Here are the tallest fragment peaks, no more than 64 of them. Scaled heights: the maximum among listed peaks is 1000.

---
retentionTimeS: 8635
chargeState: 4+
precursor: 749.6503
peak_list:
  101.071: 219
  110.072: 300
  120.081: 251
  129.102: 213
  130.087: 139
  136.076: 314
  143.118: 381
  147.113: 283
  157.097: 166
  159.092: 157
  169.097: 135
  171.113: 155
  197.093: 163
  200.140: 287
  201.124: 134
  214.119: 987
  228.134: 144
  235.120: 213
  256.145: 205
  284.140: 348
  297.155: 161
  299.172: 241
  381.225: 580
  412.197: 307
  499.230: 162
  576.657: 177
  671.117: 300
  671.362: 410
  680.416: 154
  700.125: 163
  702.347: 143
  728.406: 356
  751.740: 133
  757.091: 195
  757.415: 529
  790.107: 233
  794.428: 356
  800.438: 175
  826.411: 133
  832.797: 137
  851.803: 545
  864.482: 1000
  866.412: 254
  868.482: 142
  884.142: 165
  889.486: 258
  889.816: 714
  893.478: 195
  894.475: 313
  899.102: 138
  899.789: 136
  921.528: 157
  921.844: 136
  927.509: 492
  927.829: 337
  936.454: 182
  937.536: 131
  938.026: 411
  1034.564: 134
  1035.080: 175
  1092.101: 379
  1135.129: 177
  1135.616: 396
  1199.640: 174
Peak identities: 147.113 (y1 +K); 381.225 (y3 +PH); 680.416 (y6 +ISV); 864.482 (y16^2); 576.657 (y16^3); 1092.101 (y21^2); 728.406 (y21^3); 1135.616 (y22^2 +S); 757.415 (y22^3); 1199.640 (y23^2 +Q); 894.475 (y25^3 +PW); 201.124 (b2 +IS); 129.102 (y1-H2O); 130.087 (y1-NH3); 1034.564 (y20-H2O^2); 297.155 (b3-H2O); 412.197 (internal PWQ); 499.230 (internal PWQS); 101.071 (imm Q); 110.072 (imm H); 159.092 (imm W)
Interpretation: ISNPWQSPSGTLPALRTSHGEVISVPHK
Posterior probability: 90%
Other candidates: none close
Modified residues: none; Molecular formula: C133H211N39O40; Calculated monoisotopic mass: 2994.5676 Da; Bond coverage: 9 of 27; Protein: Metaxin-1 (MTX1, Q13505); Location: 191-218

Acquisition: Species of origin: Homo sapiens. The protein sample was treated with trypsin for digestion. Fragmentation = HCD.